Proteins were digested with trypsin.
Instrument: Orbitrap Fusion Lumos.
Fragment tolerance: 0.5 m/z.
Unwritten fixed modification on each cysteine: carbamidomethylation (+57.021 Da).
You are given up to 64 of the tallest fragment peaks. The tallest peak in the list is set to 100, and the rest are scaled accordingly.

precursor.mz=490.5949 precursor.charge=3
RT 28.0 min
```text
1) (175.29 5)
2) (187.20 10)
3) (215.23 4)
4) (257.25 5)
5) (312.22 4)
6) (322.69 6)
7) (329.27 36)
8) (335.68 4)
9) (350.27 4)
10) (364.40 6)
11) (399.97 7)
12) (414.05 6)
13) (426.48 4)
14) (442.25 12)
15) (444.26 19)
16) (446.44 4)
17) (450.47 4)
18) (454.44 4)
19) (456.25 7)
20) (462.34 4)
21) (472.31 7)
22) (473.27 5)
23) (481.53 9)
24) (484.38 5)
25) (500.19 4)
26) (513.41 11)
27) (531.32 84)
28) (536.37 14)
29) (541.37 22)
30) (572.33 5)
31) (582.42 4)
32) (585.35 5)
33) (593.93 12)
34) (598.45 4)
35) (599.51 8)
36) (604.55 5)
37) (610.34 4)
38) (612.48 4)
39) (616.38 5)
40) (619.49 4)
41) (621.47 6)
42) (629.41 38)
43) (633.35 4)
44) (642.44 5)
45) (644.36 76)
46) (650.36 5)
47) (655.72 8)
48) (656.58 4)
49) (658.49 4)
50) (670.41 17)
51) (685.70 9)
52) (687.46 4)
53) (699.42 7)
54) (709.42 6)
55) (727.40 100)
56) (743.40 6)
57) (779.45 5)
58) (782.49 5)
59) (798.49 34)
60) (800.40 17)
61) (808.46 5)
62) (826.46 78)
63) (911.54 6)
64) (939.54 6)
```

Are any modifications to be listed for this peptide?
No reportable modification.

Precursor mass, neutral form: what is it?
1468.763 Da. Working: subtract the proton mass 1.00728 from the m/z, then multiply by 3.

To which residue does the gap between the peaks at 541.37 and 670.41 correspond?
A gap of 129.04 fits glutamate (E), residue mass 129.04.

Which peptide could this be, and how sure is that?
VRDAVEGVLSDGPR
Confidence: firm, 99%
Lower-ranked matches: none in contention

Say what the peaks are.
175.29  y1
329.27  y3
444.26  y4
531.32  y5
644.36  y6
743.40  y7
800.40  y8
685.70  y13++
442.25  b4
541.37  b5
670.41  b6
727.40  b7
826.46  b8
939.54  b9
312.22  y3-NH3
782.49  y8-H2O
709.42  b7-H2O
808.46  b8-H2O

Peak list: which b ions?
b4, b5, b6, b7, b8 and b9.

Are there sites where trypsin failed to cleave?
1, C-terminal to R2.

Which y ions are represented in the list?
y1, y3, y4, y5, y6, y7, y8 and y13.

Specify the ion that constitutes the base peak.
m/z 727.40 is identified as b7, representing the first 7 residues (VRDAVEG), charge 1+.